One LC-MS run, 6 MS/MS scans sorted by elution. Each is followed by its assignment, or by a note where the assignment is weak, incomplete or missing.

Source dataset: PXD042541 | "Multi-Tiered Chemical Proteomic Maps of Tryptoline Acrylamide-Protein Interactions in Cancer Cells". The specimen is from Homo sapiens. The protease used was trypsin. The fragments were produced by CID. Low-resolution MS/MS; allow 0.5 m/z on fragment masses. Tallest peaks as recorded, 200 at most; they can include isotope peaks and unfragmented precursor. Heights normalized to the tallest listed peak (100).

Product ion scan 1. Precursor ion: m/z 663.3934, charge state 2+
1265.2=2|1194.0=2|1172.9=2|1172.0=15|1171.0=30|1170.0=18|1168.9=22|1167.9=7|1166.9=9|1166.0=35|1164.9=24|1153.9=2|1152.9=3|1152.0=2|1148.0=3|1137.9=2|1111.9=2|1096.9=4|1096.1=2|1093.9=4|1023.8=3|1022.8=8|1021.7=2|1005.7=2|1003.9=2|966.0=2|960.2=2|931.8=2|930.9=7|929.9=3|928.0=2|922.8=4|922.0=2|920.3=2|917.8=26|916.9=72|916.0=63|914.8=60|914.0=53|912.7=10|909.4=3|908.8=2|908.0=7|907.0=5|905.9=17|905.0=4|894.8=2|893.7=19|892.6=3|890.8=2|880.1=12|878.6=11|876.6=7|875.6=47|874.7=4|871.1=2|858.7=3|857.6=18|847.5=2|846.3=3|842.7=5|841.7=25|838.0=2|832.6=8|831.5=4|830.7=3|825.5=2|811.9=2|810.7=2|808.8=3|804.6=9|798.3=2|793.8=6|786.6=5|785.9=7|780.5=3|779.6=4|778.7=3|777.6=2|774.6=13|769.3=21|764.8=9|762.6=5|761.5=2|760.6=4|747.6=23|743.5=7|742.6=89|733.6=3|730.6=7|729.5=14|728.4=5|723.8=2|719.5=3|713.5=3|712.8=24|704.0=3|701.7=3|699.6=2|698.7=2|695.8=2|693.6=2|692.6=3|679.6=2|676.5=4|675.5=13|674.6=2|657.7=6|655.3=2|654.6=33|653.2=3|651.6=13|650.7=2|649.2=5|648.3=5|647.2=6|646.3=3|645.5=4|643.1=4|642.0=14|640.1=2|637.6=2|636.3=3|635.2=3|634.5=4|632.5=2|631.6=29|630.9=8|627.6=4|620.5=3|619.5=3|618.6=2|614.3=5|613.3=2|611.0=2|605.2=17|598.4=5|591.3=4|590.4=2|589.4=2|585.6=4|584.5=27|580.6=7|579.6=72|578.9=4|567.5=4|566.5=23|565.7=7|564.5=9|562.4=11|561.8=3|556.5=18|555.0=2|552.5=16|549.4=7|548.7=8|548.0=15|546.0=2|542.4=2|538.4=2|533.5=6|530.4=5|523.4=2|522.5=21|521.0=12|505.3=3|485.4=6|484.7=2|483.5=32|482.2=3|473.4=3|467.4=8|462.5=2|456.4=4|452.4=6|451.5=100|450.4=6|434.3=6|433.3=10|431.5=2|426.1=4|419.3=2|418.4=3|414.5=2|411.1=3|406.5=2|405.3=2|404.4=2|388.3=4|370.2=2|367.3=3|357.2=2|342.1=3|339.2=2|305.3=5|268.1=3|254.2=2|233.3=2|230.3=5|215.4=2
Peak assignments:
451.5  y(1)
522.5  y(2)
579.6  y(3)
742.6  y(4)
841.7  y(5)
912.7  y(6)
521.0  y(7)++
485.4  b(5)
584.5  b(6)
747.6  b(7)
804.6  b(8)
875.6  b(9)
562.4  y(3)-NH3
1022.8  y(7)-H2O
467.4  b(5)-H2O
566.5  b(6)-H2O
729.5  b(7)-H2O
786.6  b(8)-H2O
857.6  b(9)-H2O
556.5  y(8)++ or a(6)
654.6  p-H2O++
452.4  y(1) iso1
523.4  y(2) iso1
580.6  y(3) iso1
585.6  b(6) iso1
743.5  y(4) iso1
842.7  y(5) iso1
876.6  b(9) iso1
Candidate sequences: {"TIAQAVYGAK(tmtpro)": 0.99}
Elemental formula: C54[13C]7H101N13[15N]2O17
Theoretical neutral mass: 1324.7675 Da
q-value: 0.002
Species: Homo sapiens
Observed mass: 1324.772 Da
Order not fixed by the main ion series: T1-A3

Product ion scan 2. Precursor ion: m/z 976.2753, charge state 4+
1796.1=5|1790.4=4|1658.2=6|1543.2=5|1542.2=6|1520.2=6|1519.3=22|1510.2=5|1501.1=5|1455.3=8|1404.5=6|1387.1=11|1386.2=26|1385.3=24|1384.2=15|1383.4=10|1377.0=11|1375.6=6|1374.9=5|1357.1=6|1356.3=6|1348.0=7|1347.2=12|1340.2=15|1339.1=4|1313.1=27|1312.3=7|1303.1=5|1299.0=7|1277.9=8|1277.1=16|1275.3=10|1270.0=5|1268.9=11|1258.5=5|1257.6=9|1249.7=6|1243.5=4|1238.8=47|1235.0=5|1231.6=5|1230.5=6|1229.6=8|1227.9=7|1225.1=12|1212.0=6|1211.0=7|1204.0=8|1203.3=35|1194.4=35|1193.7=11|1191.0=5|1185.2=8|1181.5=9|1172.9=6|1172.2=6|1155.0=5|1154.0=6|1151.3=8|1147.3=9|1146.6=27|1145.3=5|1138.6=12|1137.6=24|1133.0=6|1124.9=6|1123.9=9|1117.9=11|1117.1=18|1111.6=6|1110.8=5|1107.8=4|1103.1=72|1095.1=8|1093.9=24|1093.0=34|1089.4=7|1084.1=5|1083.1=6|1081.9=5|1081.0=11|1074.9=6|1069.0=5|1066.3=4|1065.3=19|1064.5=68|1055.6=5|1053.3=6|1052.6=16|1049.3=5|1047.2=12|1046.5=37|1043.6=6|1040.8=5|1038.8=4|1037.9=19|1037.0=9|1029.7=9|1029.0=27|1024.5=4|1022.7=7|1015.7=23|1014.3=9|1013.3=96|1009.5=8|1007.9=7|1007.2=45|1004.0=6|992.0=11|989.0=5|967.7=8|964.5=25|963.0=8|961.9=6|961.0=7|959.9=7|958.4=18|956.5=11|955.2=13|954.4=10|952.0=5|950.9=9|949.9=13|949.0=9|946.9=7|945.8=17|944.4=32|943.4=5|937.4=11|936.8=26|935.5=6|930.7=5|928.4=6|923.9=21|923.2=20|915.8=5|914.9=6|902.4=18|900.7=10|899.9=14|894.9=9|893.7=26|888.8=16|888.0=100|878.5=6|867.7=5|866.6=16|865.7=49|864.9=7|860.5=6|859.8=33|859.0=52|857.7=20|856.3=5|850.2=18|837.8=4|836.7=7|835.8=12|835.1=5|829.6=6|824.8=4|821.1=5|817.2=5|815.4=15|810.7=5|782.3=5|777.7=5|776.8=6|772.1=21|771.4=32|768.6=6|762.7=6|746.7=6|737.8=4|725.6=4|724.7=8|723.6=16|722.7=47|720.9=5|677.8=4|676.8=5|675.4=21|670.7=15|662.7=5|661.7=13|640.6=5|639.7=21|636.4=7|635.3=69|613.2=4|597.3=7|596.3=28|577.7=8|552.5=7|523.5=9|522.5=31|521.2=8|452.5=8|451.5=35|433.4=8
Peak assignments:
451.5  y(1)
639.7  y(6)++
859.0  y(11)++
923.2  y(13)++
1117.1  y(16)++
954.4  b(6)
771.4  b(12)++
835.8  b(13)++
899.9  b(14)++
964.5  b(15)++
1029.0  b(16)++
1064.5  b(17)++
1093.0  b(18)++
1277.1  b(22)++
1313.1  b(23)++
937.4  b(6)-NH3
1137.6  b(8)-NH3
452.5  y(1) iso1
1138.6  b(8)-NH3 iso1
Candidate sequences: {"(tmtpro)-HGMQVPAQ(deam)AQSTQEEEAGPGDVASPK(tmtpro)PLK(tmtpro) picked at isotope +1": 0.45, "(tmtpro)-HGMQVPAQAQ(deam)STQEEEAGPGDVASPK(tmtpro)PLK(tmtpro) picked at isotope +1": 0.15, "(tmtpro)-HGMQ(deam)VPAQAQSTQEEEAGPGDVASPK(tmtpro)PLK(tmtpro) picked at isotope +1": 0.15, "(tmtpro)-HGMQVPAQAQSTQ(deam)EEEAGPGDVASPK(tmtpro)PLK(tmtpro) picked at isotope +1": 0.10}
Species: Homo sapiens
Observed mass: 3901.072 Da (M+1 peak)

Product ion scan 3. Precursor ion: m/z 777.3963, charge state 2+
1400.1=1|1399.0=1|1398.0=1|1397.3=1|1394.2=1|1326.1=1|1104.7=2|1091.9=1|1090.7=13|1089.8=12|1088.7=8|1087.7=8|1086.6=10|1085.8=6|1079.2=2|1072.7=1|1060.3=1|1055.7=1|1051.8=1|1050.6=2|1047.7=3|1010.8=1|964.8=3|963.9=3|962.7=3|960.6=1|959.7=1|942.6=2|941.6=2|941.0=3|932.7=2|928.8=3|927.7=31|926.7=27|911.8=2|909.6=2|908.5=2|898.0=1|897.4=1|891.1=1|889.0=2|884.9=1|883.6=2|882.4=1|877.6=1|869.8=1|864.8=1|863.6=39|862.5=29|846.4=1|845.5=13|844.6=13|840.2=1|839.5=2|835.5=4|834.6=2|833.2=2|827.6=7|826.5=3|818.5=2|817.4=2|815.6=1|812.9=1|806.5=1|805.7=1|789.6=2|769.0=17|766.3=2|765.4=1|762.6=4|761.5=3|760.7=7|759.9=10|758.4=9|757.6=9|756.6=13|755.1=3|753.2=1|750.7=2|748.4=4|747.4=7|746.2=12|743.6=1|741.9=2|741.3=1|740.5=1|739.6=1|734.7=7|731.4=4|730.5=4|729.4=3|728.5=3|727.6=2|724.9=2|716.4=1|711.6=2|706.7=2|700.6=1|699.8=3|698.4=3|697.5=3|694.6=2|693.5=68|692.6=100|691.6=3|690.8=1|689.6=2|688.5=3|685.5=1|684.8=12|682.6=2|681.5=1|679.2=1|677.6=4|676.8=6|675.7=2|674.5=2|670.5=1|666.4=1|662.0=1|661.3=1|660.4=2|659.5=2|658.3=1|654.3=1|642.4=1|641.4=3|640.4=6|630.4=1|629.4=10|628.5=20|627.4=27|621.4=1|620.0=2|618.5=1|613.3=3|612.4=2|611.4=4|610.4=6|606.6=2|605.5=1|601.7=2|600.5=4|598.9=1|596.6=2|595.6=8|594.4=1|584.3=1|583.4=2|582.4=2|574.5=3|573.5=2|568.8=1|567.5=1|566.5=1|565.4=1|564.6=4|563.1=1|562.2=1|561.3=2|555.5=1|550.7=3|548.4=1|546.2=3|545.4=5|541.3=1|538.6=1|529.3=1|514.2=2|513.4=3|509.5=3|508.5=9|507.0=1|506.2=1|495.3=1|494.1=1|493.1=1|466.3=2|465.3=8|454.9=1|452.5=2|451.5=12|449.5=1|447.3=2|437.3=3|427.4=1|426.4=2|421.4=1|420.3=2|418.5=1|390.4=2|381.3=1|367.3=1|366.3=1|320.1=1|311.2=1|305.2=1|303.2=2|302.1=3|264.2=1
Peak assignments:
451.5  y(1)
508.5  y(2)
595.6  y(3)
692.6  y(4)
926.7  y(6)
1089.8  y(7)
465.3  b(4)
628.5  b(5)
862.5  b(7)
762.6  y(5)-NH3
610.4  b(5)-H2O
758.4  b(6)-NH3
844.6  b(7)-H2O
1086.6  b(10)-NH3
437.3  a(4)
452.5  y(1) iso1
466.3  b(4) iso1
509.5  y(2) iso1
596.6  y(3) iso1
629.4  b(5) iso1
1087.7  b(10)-NH3 iso1
Candidate sequences: {"SDVYYFSPSGK(tmtpro)": 0.99}
Elemental formula: C66[13C]7H105N13[15N]2O22
Theoretical neutral mass: 1552.7734 Da
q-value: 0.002
Species: Homo sapiens
Observed mass: 1552.778 Da
Order not fixed by the main ion series: S1-Y4, F6-S7

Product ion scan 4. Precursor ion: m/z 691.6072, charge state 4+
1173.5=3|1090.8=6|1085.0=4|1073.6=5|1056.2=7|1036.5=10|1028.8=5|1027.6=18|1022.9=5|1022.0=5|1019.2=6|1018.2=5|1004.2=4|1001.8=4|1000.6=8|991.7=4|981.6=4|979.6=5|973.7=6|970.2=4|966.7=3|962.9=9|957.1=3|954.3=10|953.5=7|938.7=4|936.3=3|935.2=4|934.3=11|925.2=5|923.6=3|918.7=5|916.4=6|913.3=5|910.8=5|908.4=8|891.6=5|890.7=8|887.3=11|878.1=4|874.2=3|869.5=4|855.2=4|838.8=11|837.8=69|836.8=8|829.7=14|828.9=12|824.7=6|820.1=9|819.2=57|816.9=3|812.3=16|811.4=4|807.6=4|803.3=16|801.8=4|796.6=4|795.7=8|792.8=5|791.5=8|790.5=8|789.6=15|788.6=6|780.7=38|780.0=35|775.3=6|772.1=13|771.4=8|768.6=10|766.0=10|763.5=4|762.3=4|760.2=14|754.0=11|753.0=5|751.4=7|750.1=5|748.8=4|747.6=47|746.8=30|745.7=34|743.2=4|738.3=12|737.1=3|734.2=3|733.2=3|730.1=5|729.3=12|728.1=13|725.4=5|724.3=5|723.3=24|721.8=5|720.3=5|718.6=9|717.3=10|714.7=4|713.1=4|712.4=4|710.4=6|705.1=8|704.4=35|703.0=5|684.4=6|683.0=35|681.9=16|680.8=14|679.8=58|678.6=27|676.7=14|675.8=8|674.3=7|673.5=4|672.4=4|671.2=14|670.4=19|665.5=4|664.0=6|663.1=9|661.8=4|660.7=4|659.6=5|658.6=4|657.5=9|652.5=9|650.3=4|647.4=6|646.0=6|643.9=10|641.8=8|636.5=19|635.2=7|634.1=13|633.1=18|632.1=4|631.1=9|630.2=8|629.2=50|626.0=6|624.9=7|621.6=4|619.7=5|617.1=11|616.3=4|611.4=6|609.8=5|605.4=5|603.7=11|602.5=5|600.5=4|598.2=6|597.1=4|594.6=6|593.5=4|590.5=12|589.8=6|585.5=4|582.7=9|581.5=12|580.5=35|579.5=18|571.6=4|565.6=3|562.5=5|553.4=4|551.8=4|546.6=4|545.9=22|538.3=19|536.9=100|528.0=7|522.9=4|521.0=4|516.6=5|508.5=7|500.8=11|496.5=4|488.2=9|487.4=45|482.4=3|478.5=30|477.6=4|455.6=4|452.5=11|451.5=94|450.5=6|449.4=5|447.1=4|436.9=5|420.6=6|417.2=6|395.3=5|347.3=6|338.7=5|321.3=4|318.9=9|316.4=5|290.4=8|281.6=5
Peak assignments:
451.5  y(1)
579.5  y(2)
636.5  y(3)
318.9  y(3)++
580.5  y(8)++
629.2  y(9)++
679.8  y(10)++
723.3  y(11)++
780.0  y(12)++
837.8  y(13)++
887.3  y(14)++
718.6  b(5)
789.6  b(6)
890.7  b(7)
1090.8  b(9)
803.3  b(14)++
934.3  b(16)++
962.9  b(17)++
745.7  b(13)-H2O++
452.5  y(1) iso1
790.5  b(6) iso1
891.6  b(7) iso1
Candidate sequences: {"(tmtpro)-IGGDAATTVN(deam)NSTPDFGFGGQK(tmtpro)": 0.60, "(tmtpro)-IGGDAATTVNN(deam)STPDFGFGGQK(tmtpro)": 0.20, "other": 0.20}
Localization is not certain.
Observed mass: 2762.400 Da

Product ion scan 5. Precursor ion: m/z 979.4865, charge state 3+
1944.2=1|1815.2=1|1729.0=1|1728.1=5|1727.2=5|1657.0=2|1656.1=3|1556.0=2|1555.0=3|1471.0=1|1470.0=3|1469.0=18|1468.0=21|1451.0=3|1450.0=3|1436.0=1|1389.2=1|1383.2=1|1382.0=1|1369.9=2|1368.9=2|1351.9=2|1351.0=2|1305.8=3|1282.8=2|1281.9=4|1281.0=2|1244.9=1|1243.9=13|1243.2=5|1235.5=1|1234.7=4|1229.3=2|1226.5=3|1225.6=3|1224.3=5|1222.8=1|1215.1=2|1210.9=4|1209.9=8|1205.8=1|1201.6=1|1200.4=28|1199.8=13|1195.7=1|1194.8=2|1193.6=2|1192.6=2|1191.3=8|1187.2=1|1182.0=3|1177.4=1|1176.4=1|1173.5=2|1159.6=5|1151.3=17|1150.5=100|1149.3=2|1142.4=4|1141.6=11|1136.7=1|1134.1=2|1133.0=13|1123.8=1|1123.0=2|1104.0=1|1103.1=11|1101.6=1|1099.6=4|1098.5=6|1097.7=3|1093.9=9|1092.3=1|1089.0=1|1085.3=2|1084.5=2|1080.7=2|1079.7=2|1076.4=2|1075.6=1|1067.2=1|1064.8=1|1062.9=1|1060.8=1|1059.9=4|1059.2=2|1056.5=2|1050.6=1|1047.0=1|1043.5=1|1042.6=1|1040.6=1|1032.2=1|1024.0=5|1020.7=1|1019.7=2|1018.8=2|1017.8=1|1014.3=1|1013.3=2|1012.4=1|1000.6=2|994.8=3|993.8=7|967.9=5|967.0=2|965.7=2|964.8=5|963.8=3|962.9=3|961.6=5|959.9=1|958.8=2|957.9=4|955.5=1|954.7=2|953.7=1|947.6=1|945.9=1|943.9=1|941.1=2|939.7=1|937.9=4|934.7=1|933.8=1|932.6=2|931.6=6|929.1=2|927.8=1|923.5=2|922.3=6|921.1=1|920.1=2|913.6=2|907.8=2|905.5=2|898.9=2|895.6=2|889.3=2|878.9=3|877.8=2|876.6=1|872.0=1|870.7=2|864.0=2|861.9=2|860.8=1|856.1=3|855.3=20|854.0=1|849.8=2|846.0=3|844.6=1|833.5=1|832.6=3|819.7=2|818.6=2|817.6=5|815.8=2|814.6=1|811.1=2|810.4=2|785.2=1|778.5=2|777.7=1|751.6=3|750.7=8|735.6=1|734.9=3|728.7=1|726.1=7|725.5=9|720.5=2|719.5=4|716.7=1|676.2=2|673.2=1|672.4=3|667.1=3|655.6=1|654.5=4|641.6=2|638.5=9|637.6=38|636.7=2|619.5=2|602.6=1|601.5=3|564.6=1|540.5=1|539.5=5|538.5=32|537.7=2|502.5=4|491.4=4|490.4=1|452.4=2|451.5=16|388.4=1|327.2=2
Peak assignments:
451.5  y(1)
538.5  y(2)
637.6  y(3)
750.7  y(4)
878.9  y(5)
993.8  y(6)
1123.0  y(7)
1209.9  y(8)
1281.0  y(9)
491.4  b(1)
654.5  b(2)
817.6  b(3)
964.8  b(4)
1079.7  b(5)
1281.9  b(7)
1468.0  b(9)
1555.0  b(10)
1656.1  b(11)
1093.9  b(16)++
1199.8  b(18)++
1133.0  y(18)-H2O++
855.3  b(12)-H2O++
452.4  y(1) iso1
539.5  y(2) iso1
638.5  y(3) iso1
655.6  b(2) iso1
751.6  y(4) iso1
818.6  b(3) iso1
965.7  b(4) iso1
994.8  y(6) iso1
1080.7  b(5) iso1
1123.8  y(7) iso1
1210.9  y(8) iso1
1282.8  b(7) iso1
1556.0  b(10) iso1
1657.0  b(11) iso1
Candidate sequences: {"(tmtpro)-WYYFDDSSVSTASEDQIVSK(tmtpro) picked at isotope +1": 0.65, "(tmtpro)-WYYFDDSSVSTASEDQ(deam)IVSK(tmtpro)": 0.05, "other": 0.30}
Deamidation and a 13C precursor both add about 1 Da.
Observed mass: 2935.438 Da (M+1 peak)

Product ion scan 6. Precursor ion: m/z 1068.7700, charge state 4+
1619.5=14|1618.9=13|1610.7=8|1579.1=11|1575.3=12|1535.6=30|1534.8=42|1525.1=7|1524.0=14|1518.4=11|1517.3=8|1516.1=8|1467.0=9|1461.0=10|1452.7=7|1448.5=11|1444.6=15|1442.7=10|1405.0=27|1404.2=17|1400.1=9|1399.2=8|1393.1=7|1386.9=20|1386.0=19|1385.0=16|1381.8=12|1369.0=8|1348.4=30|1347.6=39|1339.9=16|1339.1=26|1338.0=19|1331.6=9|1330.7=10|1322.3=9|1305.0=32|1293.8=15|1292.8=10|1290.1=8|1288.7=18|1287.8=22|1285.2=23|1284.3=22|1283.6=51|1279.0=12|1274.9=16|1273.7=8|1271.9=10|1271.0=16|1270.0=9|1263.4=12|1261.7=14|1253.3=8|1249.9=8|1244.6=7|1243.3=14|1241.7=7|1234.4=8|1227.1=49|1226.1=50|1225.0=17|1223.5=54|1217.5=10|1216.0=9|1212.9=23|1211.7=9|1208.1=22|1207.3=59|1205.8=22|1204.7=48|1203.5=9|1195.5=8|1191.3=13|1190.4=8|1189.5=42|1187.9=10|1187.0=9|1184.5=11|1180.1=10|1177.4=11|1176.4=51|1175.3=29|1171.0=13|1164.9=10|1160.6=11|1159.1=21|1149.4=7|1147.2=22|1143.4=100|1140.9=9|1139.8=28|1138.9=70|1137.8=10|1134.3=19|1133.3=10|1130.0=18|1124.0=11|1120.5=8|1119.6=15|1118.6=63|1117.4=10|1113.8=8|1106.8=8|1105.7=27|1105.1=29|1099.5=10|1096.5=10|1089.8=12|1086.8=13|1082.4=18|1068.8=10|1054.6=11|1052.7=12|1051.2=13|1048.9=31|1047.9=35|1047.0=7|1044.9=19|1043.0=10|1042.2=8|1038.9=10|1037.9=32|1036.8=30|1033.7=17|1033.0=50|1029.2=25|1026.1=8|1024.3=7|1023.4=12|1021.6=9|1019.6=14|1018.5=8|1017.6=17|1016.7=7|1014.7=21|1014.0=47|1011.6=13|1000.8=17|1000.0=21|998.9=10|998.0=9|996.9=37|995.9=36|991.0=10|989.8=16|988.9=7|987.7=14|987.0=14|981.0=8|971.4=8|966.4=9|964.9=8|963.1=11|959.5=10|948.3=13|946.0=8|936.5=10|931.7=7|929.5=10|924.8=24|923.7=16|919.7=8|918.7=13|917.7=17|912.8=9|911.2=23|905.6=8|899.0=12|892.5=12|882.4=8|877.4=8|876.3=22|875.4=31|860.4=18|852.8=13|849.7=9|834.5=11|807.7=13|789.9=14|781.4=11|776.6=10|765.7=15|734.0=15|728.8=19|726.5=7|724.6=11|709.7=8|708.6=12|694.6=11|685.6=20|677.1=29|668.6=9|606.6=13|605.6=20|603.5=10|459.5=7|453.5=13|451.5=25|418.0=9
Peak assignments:
776.6  y(7)
905.6  y(8)
1204.7  y(11)
1033.0  y(19)++
1082.4  y(20)++
1226.1  y(22)++
1283.6  y(23)++
1347.6  y(24)++
1461.0  y(26)++
1518.4  y(27)++
694.6  b(3)
765.7  b(4)
852.8  b(5)
923.7  b(6)
1124.0  b(8)
1579.1  b(12)
1534.8  b(25)++
1036.8  b(7) or y(9)
1205.8  y(11) iso1
Candidate sequences: {"(tmtpro)-ELFASALSNDLLQN(deam)C(cam)QVSEEDGRGEPAMESSQIVSR": 0.25, "(tmtpro)-ELFASALSNDLLQNC(cam)QVSEEDGRGEPAMESSQ(deam)IVSR": 0.05, "other": 0.70}
Localization is not certain.
Observed mass: 4271.051 Da